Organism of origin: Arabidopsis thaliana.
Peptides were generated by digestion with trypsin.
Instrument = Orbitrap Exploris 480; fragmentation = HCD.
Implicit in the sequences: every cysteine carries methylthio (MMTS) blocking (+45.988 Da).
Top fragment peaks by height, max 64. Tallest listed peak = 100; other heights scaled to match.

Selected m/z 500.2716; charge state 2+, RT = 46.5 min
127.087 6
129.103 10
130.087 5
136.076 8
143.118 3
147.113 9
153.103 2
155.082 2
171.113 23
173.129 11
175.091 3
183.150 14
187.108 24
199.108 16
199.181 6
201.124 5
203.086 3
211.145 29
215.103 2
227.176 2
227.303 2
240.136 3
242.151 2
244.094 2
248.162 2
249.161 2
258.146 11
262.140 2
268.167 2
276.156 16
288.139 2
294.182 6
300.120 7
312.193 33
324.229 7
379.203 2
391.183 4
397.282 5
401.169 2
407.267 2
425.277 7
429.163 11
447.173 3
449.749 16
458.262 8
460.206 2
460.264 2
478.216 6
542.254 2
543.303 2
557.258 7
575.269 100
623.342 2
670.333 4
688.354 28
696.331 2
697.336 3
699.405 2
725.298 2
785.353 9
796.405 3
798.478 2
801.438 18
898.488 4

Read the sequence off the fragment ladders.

The 2+ precursor at m/z 500.2716 corresponds to a neutral mass of 998.529 Da.

y ladder (C-terminus first), start = water + proton (19.018):
y1 147.113: +128.095 = K
y2 276.156: +129.043 = E
y3 391.183: +115.027 = D
y4 478.216: +87.033 = S
y5 575.269: +97.053 = P
y6 688.354: +113.085 = L/I
y7 801.438: +113.084 = L/I
y8 898.488: +97.050 = P
What remains between the final y ion and the whole peptide (MH+)? 101.05 = T

b ions: N-terminus first, starting mass one proton (1.007):
b2 199.108: +198.101 = possibly P + T
b3 312.193: +113.085 = L/I
b4 425.277: +113.084 = L/I

It matches TPLIPSDEK, which is 998.528 Da by calculation. Telling L from I takes more than these masses.

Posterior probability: 99%
Fragment annotation: 575.269 is y5 | 312.193 is b3 | 211.145 is internal-PL | 688.354 is y6 | 171.113 is a2 | 801.438 is y7 | 199.108 is b2 | 449.749 is y8 2+ | 276.156 is y2 | 183.150 is internal-PL-CO | 258.146 is y2-H2O | 429.163 is internal-PSDE | 129.103 is y1-H2O | 147.113 is y1 | 324.229 is internal-PLI | 300.120 is internal-PSD | 425.277 is b4 | 557.258 is y5-H2O | 294.182 is b3-H2O | 478.216 is y4 | 199.181 is internal-LI-CO | 397.282 is a4 | 130.087 is y1-NH3 | 898.488 is y8 | 391.183 is y3 | 288.139 is y5 2+ | 623.342 is internal-PLIPSD | 407.267 is b4-H2O | 227.176 is internal-LI | 460.206 is y4-H2O